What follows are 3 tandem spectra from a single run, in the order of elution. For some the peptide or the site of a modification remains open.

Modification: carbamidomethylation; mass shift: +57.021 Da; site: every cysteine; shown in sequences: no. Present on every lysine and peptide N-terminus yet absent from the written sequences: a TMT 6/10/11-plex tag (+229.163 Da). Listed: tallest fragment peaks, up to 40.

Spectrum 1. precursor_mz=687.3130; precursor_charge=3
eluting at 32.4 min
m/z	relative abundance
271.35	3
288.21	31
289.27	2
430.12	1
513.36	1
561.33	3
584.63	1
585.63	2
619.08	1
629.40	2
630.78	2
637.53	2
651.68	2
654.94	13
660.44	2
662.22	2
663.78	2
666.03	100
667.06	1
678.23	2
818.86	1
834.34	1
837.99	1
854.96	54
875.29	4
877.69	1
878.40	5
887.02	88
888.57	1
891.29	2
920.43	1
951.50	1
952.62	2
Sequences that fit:
1. EAAQMDM(ox)VNDGVEDLR with a sodium ion in place of a proton (+21.982 Da) (unlocalised) (long shot, 25%)
2. EAAQM(ox)DMVNDGVEDLR, carrying a sodium ion in place of a proton (+21.982 Da) at an undetermined site (long shot, 15%)
Too few site-determining ions to place the modification firmly.
Fragment assignments under the best match:
m/z 271.35: y2-NH3
m/z 288.21: y2
m/z 561.33: b8²⁺
m/z 875.29: b6
m/z 887.02: b14²⁺

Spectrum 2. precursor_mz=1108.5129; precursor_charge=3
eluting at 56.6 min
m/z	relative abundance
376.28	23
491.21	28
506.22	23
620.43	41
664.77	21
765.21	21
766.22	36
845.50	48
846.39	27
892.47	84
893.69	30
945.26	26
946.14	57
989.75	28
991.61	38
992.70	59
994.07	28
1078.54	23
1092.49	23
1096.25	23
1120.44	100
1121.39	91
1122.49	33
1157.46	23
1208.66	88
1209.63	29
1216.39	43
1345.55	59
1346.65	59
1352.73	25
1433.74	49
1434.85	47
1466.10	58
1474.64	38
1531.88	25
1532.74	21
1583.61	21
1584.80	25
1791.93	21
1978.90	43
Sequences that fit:
1. EFITGDVEPTDAESAWHSENEEEDK selected as M+1 (likely, 80%)
Fragment assignments:
m/z 376.28: y1
m/z 491.21: y2
m/z 506.22: b2
m/z 620.43: y3
m/z 766.22: y10²⁺
m/z 845.50: y12²⁺
m/z 892.47: b6
m/z 945.26: y14²⁺
m/z 989.75: b16²⁺
m/z 991.61: b7
m/z 992.70: y6
m/z 994.07: y15-H2O²⁺
m/z 1092.49: b18-H2O²⁺ or a8
m/z 1120.44: b8
m/z 1208.66: y8
m/z 1209.63: y8 M+1
m/z 1216.39: y19²⁺
m/z 1345.55: y9
m/z 1346.65: y9 M+1
m/z 1352.73: y22²⁺
m/z 1433.74: b11
m/z 1434.85: b11 M+1
m/z 1531.88: y10
m/z 1532.74: y10 M+1
m/z 1584.80: y11-H2O
m/z 1791.93: b15

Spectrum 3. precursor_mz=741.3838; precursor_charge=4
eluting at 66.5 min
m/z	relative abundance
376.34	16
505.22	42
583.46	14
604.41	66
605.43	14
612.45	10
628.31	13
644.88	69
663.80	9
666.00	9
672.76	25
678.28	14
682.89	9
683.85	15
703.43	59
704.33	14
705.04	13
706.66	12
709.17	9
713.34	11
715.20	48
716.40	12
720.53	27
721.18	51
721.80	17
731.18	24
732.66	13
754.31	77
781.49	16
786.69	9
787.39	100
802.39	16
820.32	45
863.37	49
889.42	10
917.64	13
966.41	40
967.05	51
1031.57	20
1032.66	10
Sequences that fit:
1. GETTLWNPGCDHAGIATQVVVEK with a sodium ion in place of a proton (+21.982 Da) (unlocalised) (very likely, 90%)
Fragment assignments:
m/z 376.34: y1
m/z 505.22: y2
m/z 604.41: y3
m/z 605.43: y3 M+1
m/z 612.45: y15³⁺
m/z 644.88: y16³⁺
m/z 672.76: y11²⁺
m/z 682.89: y17³⁺
m/z 703.43: y4
m/z 704.33: y4 M+1
m/z 713.34: b5-H2O
m/z 731.18: b5
m/z 802.39: y5
m/z 889.42: y14²⁺ or a6
m/z 917.64: b6 or y15²⁺
m/z 966.41: y16²⁺ or b16²⁺
m/z 1031.57: y7 or b7

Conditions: The study covers Homo sapiens and Mus musculus. Sorted reticulocytes lysed in urea, reduced/alkylated, chloroform-methanol precipitated, Trypsin/LysC digested, TMT labeled, pooled, basic pH reversed-phase fractionated (12 fractions), nanoLC on Accucore C18, Orbitrap Lumos/Ascend with FAIMS in SPS-MS3 mode. Sample conditions: material: sorted blood reticulocytes; method: TMT multiplexed, SPS-MS3 with FAIMS; fraction: BPRP fraction 04. The enzyme used for digestion was trypsin. The spectra were recorded with CID fragmentation. Fragment tolerance: 0.5 m/z.